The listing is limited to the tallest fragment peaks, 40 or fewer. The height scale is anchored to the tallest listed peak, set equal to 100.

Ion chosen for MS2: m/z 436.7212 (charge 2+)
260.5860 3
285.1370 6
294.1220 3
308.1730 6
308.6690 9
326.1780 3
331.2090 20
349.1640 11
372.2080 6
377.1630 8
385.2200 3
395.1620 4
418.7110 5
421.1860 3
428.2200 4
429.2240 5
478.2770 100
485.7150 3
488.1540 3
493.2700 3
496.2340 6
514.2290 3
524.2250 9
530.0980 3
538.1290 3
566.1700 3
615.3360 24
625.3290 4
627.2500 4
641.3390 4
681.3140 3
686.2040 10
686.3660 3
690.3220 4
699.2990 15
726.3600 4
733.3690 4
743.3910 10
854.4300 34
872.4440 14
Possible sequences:
#1 EGAHFVGR (0.99)
PTMs: none | Share of listed intensity explained: 54% | Bond coverage: 5 of 7 | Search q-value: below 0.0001 | Taxon: Flavobacterium johnsoniae | Order taken from the database: V6-R8
Peak annotations:
y3	331.2090
y4	478.2770
y5	615.3360
y5^2	308.1730
y6	686.3660
y7	743.3910
y7^2	372.2080
b4	395.1620
y7-17	726.3600
b4-18	377.1630
b5-18	524.2250
HF internal	285.1370

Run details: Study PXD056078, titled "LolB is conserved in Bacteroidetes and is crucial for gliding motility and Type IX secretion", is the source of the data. The sample under study is from Flavobacterium johnsoniae. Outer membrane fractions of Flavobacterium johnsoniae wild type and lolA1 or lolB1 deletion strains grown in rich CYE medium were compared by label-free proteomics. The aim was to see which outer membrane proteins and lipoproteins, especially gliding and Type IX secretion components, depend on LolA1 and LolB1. Cleaved with trypsin. Spectra from timsTOF Pro.